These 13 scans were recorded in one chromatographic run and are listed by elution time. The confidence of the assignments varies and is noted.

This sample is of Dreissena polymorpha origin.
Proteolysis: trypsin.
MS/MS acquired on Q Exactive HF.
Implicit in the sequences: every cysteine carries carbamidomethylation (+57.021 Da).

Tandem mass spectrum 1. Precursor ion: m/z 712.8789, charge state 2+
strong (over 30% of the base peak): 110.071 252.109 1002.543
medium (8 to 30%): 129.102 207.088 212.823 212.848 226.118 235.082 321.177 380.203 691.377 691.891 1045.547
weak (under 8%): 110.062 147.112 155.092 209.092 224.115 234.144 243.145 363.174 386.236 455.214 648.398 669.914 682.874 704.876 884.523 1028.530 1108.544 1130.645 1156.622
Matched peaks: -
Likeliest peptide: unassigned

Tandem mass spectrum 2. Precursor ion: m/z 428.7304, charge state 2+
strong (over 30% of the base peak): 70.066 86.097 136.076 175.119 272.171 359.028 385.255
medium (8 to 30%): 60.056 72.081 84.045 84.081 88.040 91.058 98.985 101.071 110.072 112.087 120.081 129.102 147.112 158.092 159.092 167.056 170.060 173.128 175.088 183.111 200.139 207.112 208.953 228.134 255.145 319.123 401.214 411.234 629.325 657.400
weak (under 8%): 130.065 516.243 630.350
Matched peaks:
mz,ion
70.066,Imm-P
72.081,Imm-V
84.045,Imm-E-H2O
86.097,Imm-L/I
88.040,Imm-D
101.071,a1
112.087,Imm-R-NH3
158.092,y1-NH3
175.119,y1
200.139,a2
228.134,b2
255.145,y2-NH3
272.171,y2
401.214,y3
516.243,y4
629.325,y5
Likeliest peptide: QVIDEPR
Match probability: 85%
Runners-up: none close

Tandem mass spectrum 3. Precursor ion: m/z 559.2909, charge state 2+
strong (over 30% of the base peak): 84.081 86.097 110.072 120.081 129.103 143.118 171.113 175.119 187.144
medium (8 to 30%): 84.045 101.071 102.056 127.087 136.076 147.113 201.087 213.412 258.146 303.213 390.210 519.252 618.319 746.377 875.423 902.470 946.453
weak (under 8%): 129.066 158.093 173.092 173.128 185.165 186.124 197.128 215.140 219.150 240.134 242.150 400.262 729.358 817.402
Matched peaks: -
Likeliest peptide: not identified
Seems to contain ions of: GLAEQVESQR, 2+, precursor 558.79. Ions: b2 171.113, y1 175.119, b3 242.150, y3 390.210, y4 519.252, y5 618.319, y6 746.377, y7 875.423, y8 946.453

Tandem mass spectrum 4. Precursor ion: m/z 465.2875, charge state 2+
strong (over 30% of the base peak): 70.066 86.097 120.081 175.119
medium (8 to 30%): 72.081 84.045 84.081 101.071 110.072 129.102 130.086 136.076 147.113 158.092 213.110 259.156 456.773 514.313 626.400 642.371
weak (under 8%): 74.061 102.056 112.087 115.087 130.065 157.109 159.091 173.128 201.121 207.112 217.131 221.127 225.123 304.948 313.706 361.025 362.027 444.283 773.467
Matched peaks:
mz,ion
70.066,Imm-P
84.045,Imm-Q-NH3
86.097,Imm-L/I
101.071,Imm-Q
112.087,Imm-R-NH3
120.081,Imm-F
157.109,y1-H2O
158.092,y1-NH3
175.119,y1
313.706,y5^2
456.773,precursor-NH3^2
514.313,b4
626.400,y5
642.371,b5
773.467,y6
Likeliest peptide: RFPLQLR
Match probability: 85%
Runners-up: none close

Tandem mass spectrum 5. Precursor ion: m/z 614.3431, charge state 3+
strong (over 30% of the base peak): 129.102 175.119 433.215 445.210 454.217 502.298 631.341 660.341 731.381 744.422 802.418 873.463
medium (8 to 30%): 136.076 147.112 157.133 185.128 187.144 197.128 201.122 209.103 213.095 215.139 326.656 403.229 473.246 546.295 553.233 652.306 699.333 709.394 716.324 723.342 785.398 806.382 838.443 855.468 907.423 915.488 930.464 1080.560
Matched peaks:
mz,ion
175.119,y1
403.229,y3
502.298,y4
631.341,y5
709.394,b6-NH3
744.422,y6
838.443,b7-NH3
855.468,b7
873.463,y7
1080.560,b9-NH3
Likeliest peptide: QKIRAEEIEIEVVER
Match probability: 99%
Runners-up: none close

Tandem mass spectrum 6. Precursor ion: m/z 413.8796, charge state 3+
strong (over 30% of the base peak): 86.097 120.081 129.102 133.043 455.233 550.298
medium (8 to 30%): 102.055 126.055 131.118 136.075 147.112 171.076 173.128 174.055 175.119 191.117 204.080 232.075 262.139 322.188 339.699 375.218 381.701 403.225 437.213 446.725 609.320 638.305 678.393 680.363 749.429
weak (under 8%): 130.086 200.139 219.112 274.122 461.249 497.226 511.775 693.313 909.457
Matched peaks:
mz,ion
120.081,Imm-F
129.102,y1-H2O
130.086,y1-NH3
147.112,y1
262.139,y2
274.122,b3
609.320,y5
Likeliest peptide: MAAKNNVFTDK picked at isotope +1
Match probability: 50%
Runners-up: none close

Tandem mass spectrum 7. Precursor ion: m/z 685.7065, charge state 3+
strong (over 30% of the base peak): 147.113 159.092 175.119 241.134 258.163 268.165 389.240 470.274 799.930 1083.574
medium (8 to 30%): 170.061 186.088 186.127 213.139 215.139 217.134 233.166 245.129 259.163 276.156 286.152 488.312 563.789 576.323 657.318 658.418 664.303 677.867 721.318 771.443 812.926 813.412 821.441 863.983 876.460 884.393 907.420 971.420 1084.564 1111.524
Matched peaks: -
Likeliest peptide: no confident match

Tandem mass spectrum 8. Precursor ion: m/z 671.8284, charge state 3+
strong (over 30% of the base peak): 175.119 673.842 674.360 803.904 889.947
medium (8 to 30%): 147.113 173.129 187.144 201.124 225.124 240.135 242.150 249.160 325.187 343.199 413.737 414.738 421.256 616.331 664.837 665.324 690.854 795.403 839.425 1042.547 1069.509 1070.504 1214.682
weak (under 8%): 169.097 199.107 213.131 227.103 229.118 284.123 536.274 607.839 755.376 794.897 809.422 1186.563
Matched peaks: -
Likeliest peptide: no peptide assigned

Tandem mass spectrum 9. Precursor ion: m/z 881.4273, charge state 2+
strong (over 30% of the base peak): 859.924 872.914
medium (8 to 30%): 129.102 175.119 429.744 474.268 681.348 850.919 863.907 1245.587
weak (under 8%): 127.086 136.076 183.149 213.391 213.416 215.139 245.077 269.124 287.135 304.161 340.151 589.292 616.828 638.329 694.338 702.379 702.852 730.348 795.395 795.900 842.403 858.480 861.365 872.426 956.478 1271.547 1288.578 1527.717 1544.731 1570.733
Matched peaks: -
Likeliest peptide: no confident match

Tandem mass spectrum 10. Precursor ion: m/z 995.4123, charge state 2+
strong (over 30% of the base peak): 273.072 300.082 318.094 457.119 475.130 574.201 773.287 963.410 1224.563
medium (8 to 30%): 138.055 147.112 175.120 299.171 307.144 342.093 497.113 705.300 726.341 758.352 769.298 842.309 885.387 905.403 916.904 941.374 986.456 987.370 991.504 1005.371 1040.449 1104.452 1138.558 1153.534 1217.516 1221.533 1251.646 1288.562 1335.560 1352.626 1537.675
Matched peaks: -
Likeliest peptide: unidentified

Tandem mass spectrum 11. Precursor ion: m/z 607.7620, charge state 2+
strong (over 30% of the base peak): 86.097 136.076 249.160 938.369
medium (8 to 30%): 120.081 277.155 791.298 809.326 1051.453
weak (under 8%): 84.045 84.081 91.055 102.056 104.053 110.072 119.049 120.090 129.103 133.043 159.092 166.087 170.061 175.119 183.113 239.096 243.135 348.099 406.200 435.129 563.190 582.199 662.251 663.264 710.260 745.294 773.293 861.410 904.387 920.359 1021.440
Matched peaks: -
Likeliest peptide: none found

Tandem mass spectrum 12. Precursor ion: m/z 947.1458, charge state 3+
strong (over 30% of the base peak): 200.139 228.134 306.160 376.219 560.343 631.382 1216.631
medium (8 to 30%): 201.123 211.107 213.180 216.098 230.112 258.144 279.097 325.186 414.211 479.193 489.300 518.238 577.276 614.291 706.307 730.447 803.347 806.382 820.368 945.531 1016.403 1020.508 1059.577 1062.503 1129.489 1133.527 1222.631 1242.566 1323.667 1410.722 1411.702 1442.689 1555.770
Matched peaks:
mz,ion
200.139,a2
211.107,b2-NH3
228.134,b2
306.160,y2
518.238,y4
1016.403,y8
1129.489,y9
1242.566,y10
1442.689,y12
1555.770,y13
Likeliest peptide: QVINNACATQAILSILLNCSHPDMR
Match probability: 90%
Runners-up: none close

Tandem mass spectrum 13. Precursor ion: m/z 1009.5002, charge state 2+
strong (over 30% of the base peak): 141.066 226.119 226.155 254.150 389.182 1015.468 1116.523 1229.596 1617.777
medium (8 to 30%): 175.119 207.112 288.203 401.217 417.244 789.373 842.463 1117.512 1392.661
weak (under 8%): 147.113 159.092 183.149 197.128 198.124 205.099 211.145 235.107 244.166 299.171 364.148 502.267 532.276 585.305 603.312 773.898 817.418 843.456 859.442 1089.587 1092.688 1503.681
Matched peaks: -
Likeliest peptide: unknown